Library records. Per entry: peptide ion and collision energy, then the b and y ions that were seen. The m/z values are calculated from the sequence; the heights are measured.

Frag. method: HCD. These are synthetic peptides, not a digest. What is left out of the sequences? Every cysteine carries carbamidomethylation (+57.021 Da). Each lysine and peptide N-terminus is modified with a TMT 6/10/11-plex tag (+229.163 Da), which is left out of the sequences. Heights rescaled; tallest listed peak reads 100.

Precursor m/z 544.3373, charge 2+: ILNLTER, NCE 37
175.119 = 100.0 "y1"
304.162 = 6.0 "y2"
343.254 = 43.0 "b1"
405.209 = 6.0 "y3"
456.338 = 30.0 "b2"
518.293 = 7.0 "y4"
570.381 = 83.0 "b3"
632.336 = 17.0 "y5"
683.465 = 45.0 "b4"
745.420 = 54.0 "y6"
784.513 = 29.0 "b5"
913.556 = 29.0 "b6"

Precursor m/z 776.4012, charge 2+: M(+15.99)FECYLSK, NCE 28
376.276 = 69.0 "y1"
377.206 = 86.0 "b1"
463.308 = 100.0 "y2"
524.274 = 23.0 "b2"
576.392 = 54.0 "y3"
653.317 = 45.0 "b3"
739.455 = 49.0 "y4"
813.347 = 20.0 "b4"
899.486 = 57.0 "y5"
976.411 = 14.0 "b5"
1028.528 = 29.0 "y6"
1089.495 = 20.0 "b6"
1175.597 = 51.0 "y7"

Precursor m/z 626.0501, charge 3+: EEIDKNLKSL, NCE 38
359.213 = 26.0 "b1"
488.255 = 28.0 "b2"
537.316 = 10.0 "b5++"
576.392 = 20.0 "y3"
580.892 = 100.0 "y6++"
594.337 = 19.0 "b6++"
601.339 = 10.0 "b3"
638.405 = 13.0 "y7++"
650.879 = 12.0 "b7++"
689.476 = 8.0 "y4"
694.948 = 15.0 "y8++"
716.366 = 50.0 "b4"
759.469 = 13.0 "y9++"
1187.667 = 1.0 "b6"

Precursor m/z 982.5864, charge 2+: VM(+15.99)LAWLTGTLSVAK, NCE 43
329.239 = 100.0 "b1"
376.276 = 86.5 "y1"
447.313 = 77.1 "y2"
476.274 = 38.5 "b2"
546.381 = 26.0 "y3"
589.358 = 21.9 "b3"
633.413 = 37.5 "y4"
660.395 = 28.1 "b4"
746.497 = 15.6 "y5"
818.471 = 5.2 "y13++"
846.474 = 11.5 "b5"
847.545 = 8.3 "y6"
904.567 = 19.8 "y7"
959.559 = 5.2 "b6"
1005.614 = 18.8 "y8"
1118.698 = 8.3 "y9"
1218.675 = 1.0 "b9"
1304.778 = 5.2 "y10"
1375.815 = 2.1 "y11"

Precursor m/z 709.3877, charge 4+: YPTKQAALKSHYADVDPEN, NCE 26
133.061 = 19.0 "y1"
262.103 = 2.0 "y2"
359.156 = 44.0 "y3"
393.234 = 2.0 "b1"
474.183 = 6.0 "y4"
563.694 = 2.0 "b9+++"
591.334 = 5.0 "b3"
592.704 = 1.0 "b10+++"
638.391 = 7.0 "b11+++"
692.745 = 8.0 "b12+++"
716.424 = 7.0 "b13+++"
754.766 = 16.0 "b14+++"
787.789 = 17.0 "b15+++"
826.132 = 100.0 "b16+++"
858.483 = 2.0 "b17+++"
901.497 = 20.0 "b18+++"